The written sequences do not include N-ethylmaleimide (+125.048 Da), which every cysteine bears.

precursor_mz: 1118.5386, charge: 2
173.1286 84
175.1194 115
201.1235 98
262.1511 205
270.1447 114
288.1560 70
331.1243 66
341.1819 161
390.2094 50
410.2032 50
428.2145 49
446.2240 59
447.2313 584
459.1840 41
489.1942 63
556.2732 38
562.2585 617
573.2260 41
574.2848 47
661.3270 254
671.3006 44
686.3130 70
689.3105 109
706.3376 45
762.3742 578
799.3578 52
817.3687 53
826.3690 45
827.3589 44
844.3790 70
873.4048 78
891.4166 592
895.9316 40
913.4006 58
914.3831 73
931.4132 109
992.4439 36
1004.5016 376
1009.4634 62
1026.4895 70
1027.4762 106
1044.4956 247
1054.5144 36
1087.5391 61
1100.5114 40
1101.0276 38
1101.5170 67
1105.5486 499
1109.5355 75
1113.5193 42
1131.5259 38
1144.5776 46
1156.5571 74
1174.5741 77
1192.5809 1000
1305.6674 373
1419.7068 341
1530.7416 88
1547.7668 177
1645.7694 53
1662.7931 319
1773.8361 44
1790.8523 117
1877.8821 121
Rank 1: SLSASQDQNLSTLETVDGQSR
Match confidence: high, 99%
Runners-up: none in contention
Modifications: none
Intensity explained: 91%
Bond coverage: 19 of 20
Protein: DENN domain-containing protein Crag (Crag, Q9W3D3)
Location: 898-918
Order taken from the database: S1-L2
Identified fragments:
173.1286 84 (a2)
175.1194 115 (y1)
201.1235 98 (b2)
262.1511 205 (y2)
270.1447 114 (b3-H2O)
288.1560 70 (b3)
331.1243 66 (int. SQD)
341.1819 161 (b4-H2O)
390.2094 50 (y3)
410.2032 50 (unassigned)
428.2145 49 (b5-H2O)
446.2240 59 (b5)
447.2313 584 (y4)
459.1840 41 (int. SQDQ)
489.1942 63 (unassigned)
556.2732 38 (b6-H2O)
562.2585 617 (y5)
573.2260 41 (unassigned)
574.2848 47 (b6)
661.3270 254 (y6)
671.3006 44 (b7-H2O)
686.3130 70 (unassigned)
689.3105 109 (b7)
706.3376 45 (unassigned)
762.3742 578 (y7)
799.3578 52 (b8-H2O)
817.3687 53 (b8)
826.3690 45 (unassigned)
827.3589 44 (unassigned)
844.3790 70 (unassigned)
873.4048 78 (y8-H2O)
891.4166 592 (y8)
895.9316 40 (y16++)
913.4006 58 (b9-H2O)
914.3831 73 (b9-NH3)
931.4132 109 (b9)
992.4439 36 (unassigned)
1004.5016 376 (y9)
1009.4634 62 (unassigned)
1026.4895 70 (b10-H2O)
1027.4762 106 (b10-NH3)
1044.4956 247 (b10)
1054.5144 36 (unassigned)
1087.5391 61 (y10-H2O)
1100.5114 40 (unassigned)
1101.0276 38 (unassigned)
1101.5170 67 (unassigned)
1105.5486 499 (y10)
1109.5355 75 (p-H2O++)
1113.5193 42 (b11-H2O)
1131.5259 38 (b11)
1144.5776 46 (unassigned)
1156.5571 74 (unassigned)
1174.5741 77 (y11-H2O)
1192.5809 1000 (y11)
1305.6674 373 (y12)
1419.7068 341 (y13)
1530.7416 88 (y14-NH3)
1547.7668 177 (y14)
1645.7694 53 (y15-NH3)
1662.7931 319 (y15)
1773.8361 44 (y16-NH3)
1790.8523 117 (y16)
1877.8821 121 (y17)

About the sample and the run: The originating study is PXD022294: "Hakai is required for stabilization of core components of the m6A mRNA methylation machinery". Sampled organism(s): Drosophila melanogaster. Proteolysis: trypsin. Instrument: Q Exactive Plus; fragmentation: HCD.